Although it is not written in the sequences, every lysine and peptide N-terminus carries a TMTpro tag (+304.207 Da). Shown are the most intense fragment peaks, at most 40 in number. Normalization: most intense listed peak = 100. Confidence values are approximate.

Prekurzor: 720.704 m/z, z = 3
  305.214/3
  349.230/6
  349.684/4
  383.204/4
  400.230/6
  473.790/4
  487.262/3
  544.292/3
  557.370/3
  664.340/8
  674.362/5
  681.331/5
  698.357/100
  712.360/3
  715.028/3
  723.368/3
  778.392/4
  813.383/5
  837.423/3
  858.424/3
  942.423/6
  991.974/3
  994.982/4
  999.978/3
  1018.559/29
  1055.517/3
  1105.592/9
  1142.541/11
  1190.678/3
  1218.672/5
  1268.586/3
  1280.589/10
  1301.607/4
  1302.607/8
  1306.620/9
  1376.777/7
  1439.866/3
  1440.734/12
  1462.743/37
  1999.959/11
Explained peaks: 400.23: y4, 487.26: y5 +S, 698.36: y7 +PN, 349.68: y7^2, 813.38: y8 +D, 942.42: y9 +E, 1055.52: y10 +I, 1142.54: y11 +S, 1018.56: b6, 1105.59: b7 +S, 1218.67: b8 +I, 674.36: b9^2 +E, 1462.74: b10 +D, 837.42: b12^2 +PN, 383.20: y4-NH3, 681.33: y7-NH3, 557.37: b2-NH3, 544.29: b7-H2O^2, 723.37: b10-NH3^2, 1190.68: a8, 715.03: precursor-NH3^3, 305.21: tag ion
Interpretation: RLNQSDSIEDPNSPAGR
Match probability: 90%
Not ruled out: none
Modifications: only the fixed ones
Chemical formula: C82[13C]7H147N27[15N]2O33
Theoretical neutral mass: 2159.0892 Da
Bond coverage: 7 of 16
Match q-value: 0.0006
Protein: Protein Hook homolog 3 (Hook3, Q8BUK6)
Residues: 226-242
Protein's organism: Mus musculus
Cleavage: one end was not made by the enzyme
Residues whose order the peaks leave open: R1-D6, P11-N12, P14-R17

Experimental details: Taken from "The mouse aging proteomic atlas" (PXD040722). The sample is from Mus musculus. Sample conditions: strain: C57BL/6J; genotype: wild type; mixed in run: ages 6, 15, 24 and 30 months. The protease used was trypsin. Tandem mass spectra were obtained on Orbitrap Fusion Lumos.